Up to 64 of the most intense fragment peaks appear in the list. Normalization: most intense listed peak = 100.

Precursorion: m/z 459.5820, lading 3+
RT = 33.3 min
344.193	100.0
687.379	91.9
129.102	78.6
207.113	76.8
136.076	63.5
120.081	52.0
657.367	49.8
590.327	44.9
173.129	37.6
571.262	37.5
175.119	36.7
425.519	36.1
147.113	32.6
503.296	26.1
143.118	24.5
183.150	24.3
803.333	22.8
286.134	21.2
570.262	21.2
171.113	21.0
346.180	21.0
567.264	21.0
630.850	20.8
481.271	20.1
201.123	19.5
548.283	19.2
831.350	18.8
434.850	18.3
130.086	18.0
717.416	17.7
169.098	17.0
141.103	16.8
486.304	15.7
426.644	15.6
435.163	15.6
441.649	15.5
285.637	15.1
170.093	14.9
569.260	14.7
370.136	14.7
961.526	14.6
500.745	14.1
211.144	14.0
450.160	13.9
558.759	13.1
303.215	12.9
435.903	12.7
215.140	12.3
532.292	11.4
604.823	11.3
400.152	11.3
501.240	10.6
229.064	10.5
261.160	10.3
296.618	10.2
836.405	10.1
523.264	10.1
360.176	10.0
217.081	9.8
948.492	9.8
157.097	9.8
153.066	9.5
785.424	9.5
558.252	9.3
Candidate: APLFYQPQEKR (confidence 98%)
PTMs: none
Error: -0.5 ppm
Backbone bonds with an ion: 8 of 10
Precursor neutral mass: 1375.724 Da
Specificity: one end was not made by the enzyme
Residues whose order the peaks leave open: P7-E9
Explained peaks:
120.081,imm F
136.076,imm Y
141.103,a2
169.098,b2
175.119,y1
303.215,y2
435.903,y10+++
548.283,y8++
604.823,y9++
657.367,y5
785.424,y6
948.492,y7

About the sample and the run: Source species: Dicentrarchus labrax. The study characterises the serum proteome of European sea bass by shotgun proteomics and compares serum from fish vaccinated against red-spotted grouper nervous necrosis nodavirus (RGNNV) with serum from unvaccinated fish. The protease here was trypsin. MS instrument: Orbitrap Exploris 480.